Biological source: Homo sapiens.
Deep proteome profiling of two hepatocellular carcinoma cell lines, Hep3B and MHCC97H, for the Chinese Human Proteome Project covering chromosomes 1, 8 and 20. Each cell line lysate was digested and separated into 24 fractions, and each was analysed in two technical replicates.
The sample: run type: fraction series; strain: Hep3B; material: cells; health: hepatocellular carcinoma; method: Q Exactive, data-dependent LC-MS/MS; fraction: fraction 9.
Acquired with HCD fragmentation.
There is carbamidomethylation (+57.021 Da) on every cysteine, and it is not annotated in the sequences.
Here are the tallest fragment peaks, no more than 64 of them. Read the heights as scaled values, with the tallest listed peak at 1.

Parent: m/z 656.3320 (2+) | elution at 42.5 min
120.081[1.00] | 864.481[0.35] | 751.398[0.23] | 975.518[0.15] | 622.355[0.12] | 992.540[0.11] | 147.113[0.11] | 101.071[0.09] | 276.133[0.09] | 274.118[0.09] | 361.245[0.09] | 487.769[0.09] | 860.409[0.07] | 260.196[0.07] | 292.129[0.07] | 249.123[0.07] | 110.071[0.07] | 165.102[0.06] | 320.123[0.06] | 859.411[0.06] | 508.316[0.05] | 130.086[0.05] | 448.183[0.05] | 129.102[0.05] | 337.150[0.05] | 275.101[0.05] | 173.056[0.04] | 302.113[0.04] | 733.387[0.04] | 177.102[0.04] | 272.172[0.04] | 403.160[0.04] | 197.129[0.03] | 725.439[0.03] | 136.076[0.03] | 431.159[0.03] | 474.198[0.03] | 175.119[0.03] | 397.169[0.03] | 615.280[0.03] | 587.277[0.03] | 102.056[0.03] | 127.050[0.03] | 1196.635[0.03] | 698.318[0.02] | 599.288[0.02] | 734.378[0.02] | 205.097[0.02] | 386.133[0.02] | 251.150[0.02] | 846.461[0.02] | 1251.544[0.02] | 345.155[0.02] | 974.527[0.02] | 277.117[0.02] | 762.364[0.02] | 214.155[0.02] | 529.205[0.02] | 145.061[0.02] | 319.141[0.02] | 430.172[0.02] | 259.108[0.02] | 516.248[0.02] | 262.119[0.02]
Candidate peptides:
#1 N(+0.98)GFQLENFTLK | 99%
Elemental formula: C60H90N14O19
Calculated monoisotopic mass: 1310.6507 Da
Protein match: Insulin-like growth factor 2 mRNA-binding protein 3 (IGF2BP3, O00425)
Residues: 140-150
Protein's organism: Homo sapiens
Order not fixed by the main ion series: none
Ion assignments:
101.071  imm. Q
102.056  imm. E
120.081  imm. F
129.102  y1-H2O+
130.086  y1-NH3+
145.061  a2+
147.113  y1+
173.056  b2+
177.102  internal-GF-CO
205.097  internal-GF
249.123  internal-FT
260.196  y2+
262.119  internal-NF
276.133  internal-FQ
292.129  a3+
302.113  b3-H2O+
320.123  b3+
361.245  y3+
430.172  b4-H2O+
431.159  b4-NH3+
448.183  b4+
487.769  y8-H2O++
508.316  y4+
622.355  y5+
733.387  y6-H2O+
734.378  y6-NH3+
751.398  y6+
864.481  y7+
974.527  y8-H2O+
975.518  y8-NH3+
992.540  y8+
1196.635  y10+